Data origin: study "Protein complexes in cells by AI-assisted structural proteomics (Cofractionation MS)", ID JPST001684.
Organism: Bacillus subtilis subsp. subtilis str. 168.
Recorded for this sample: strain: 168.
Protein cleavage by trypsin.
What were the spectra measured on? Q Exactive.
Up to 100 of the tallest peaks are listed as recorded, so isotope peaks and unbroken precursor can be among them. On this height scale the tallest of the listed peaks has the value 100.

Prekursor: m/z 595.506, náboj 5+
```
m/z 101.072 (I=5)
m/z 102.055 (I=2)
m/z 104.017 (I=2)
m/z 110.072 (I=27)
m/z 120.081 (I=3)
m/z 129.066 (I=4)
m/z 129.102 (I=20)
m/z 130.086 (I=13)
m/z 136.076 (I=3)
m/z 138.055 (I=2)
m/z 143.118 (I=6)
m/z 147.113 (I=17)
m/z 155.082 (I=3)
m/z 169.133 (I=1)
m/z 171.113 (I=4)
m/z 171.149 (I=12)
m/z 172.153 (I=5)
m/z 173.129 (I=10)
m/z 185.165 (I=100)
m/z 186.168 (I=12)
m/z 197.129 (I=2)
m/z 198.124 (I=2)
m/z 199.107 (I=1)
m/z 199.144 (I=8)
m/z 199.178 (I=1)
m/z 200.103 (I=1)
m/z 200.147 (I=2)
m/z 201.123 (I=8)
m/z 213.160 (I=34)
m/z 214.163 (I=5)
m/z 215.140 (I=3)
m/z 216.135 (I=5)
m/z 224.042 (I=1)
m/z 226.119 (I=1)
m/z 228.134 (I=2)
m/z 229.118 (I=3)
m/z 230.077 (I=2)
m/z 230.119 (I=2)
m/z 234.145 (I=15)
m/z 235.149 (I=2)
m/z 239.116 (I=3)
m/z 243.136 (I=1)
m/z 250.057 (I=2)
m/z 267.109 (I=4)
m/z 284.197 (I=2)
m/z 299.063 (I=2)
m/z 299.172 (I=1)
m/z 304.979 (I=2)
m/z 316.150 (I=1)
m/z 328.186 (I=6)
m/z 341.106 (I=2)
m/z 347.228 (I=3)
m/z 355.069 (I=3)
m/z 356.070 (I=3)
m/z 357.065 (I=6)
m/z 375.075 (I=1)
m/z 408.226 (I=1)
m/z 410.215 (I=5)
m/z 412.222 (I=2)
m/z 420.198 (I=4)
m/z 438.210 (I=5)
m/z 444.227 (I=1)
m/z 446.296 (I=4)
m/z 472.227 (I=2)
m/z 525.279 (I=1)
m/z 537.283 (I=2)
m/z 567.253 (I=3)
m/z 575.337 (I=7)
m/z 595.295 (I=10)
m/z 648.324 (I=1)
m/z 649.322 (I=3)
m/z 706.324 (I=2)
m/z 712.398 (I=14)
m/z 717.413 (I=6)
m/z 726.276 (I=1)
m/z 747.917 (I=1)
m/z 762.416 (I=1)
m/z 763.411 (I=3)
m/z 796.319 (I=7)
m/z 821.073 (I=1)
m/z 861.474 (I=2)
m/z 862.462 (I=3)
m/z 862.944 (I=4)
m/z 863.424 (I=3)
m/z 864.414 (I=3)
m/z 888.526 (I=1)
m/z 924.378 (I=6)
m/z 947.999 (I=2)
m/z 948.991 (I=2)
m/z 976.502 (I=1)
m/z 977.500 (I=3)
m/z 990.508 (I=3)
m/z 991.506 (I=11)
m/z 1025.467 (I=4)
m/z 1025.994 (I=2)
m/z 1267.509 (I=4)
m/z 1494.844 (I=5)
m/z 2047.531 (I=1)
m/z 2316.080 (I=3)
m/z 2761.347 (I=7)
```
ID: IVAGATHENDAGLDDLRVTAGGQHEVLSK
Conf.: fairly confident, 90%
Modified residues: none; Share of listed intensity explained: 66%; Backbone bonds with an ion: 12 of 28; Protein match: Uncharacterized oxidoreductase YurR (yurR, O32159); Location: 260-288; Protein's organism: Bacillus subtilis; Order not shown by the fragments: I1-V2, G4-T6, H7-A11, G12-L13, L16-Q23
What each peak is:
* 185.165 = a2
* 213.160 = b2
* 110.072 = immonium H
* 129.102 = y1-H2O
* 147.113 = y1
* 234.145 = y2
* 712.398 = y6
* 130.086 = y1-NH3
* 186.168 = a2 13C
* 173.129 = internal VT-CO
* 201.123 = internal VT
* 575.337 = y5
* 2761.347 = y27
* 143.118 = internal VA-CO
* 216.135 = y2-H2O
* 1494.844 = y14
* 214.163 = b2 13C
* 101.072 = immonium Q
* 171.113 = internal VA
* 129.066 = internal AG
* 862.944 = y16++
* 267.109 = internal HE
* 446.296 = y4
* 347.228 = y3
* 229.118 = internal LD
* 215.140 = y4-NH3++
* 239.116 = internal TH
* 230.077 = internal ND
* 947.999 = y18++
* 228.134 = internal VAG
* 102.055 = immonium E
* 284.197 = b3
* 235.149 = y2 13C
* 412.222 = y7-NH3++
* 747.917 = y14++
* 200.103 = internal AGA
* 821.073 = y23+++
* 299.172 = internal VAGA